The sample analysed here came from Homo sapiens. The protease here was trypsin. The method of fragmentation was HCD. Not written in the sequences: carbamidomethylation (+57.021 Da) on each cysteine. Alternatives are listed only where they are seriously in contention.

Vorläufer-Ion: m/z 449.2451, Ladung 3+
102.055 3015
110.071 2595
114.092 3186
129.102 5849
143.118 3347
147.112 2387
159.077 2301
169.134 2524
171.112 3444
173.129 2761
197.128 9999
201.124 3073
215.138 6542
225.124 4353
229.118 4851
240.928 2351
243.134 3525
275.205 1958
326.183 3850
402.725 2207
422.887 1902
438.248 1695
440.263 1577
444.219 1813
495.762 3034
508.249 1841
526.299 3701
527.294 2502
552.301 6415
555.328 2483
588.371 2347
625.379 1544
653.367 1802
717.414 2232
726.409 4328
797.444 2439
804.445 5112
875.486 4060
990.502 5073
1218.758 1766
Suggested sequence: [+42.0106]-SLLDASEEAIKK (confidence 99%)
PTMs: acetylation on the N-terminus | Chemical formula: C58H100N14O22 | Theoretical neutral mass: 1344.7137 Da | Mass error: -0.1 ppm | Backbone bonds with an ion: 8 of 11 | Protein match: Vinculin (VCL, P18206) | Organism: Homo sapiens | Order not fixed by the main ion series: S1-L2, E8-I10
Peak assignments: [(102.055, "a1"), (129.102, "y1-H2O"), (147.112, "y1"), (159.077, "internal AS"), (201.124, "internal LD-CO"), (215.138, "a2"), (225.124, "b2-H2O"), (229.118, "internal LD"), (243.134, "b2"), (275.205, "y2"), (402.725, "y7 2+"), (438.248, "y8 2+"), (495.762, "y9 2+"), (552.301, "y10 2+"), (588.371, "y5"), (717.414, "y6"), (804.445, "y7"), (875.486, "y8"), (990.502, "y9")]